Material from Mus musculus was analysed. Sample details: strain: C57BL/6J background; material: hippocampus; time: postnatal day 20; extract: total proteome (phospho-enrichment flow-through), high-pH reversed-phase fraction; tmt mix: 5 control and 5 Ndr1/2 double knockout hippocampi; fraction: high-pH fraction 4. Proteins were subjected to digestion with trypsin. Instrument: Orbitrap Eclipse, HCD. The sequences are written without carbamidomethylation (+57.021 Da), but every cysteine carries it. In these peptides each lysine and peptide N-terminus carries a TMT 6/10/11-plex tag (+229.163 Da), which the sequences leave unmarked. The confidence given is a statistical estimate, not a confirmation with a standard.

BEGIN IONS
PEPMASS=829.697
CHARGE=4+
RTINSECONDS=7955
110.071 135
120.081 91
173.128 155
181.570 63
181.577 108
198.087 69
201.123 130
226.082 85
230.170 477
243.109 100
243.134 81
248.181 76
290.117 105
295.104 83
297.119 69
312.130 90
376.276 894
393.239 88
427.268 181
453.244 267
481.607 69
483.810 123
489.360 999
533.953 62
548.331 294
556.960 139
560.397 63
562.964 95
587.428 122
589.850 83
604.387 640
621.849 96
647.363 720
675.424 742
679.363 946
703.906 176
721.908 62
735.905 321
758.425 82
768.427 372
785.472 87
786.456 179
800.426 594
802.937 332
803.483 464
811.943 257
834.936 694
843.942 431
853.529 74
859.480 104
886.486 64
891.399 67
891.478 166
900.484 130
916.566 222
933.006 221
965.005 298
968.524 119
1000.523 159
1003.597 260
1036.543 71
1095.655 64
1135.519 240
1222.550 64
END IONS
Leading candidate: KHELEM[Oxidation]DLESLEAANQSLQADLK
How sure: 99%
Formula: C134[13C]12H242N33[15N]3O48S | Monoisotopic mass: 3314.7637 Da | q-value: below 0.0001 | Source protein: Unconventional myosin-XVIIIa (Myo18a, Q9JMH9) | Residues: 1897-1919 | Order not shown by the fragments: H2-E3, A14-Q16
Peak assignments: 110.071 H immonium; 173.128 SL-CO internal; 201.123 SL internal; 230.170 tag ion; 243.109 NQ internal; 243.134 EL internal; 376.276 y_1+; 393.239 y_5-H2O++; 427.268 b_3++; 453.244 b_7+++; 483.810 b_4++; 489.360 y_2+; 533.953 b_9+++; 548.331 b_5++; 562.964 b_10+++; 587.428 b_1+; 604.387 y_3+; 621.849 b_6++; 675.424 y_4+; 679.363 b_7++; 735.905 b_8++; 785.472 y_5-H2O+; 786.456 y_5-NH3+; 800.426 b_9++; 803.483 y_5+; 834.936 b_10-H2O++; 843.942 b_10++; 853.529 b_3+; 891.478 b_11-H2O++; 900.484 b_11++; 916.566 y_6+; 965.005 b_12++; 1000.523 b_13++; 1003.597 y_7+; 1095.655 b_5+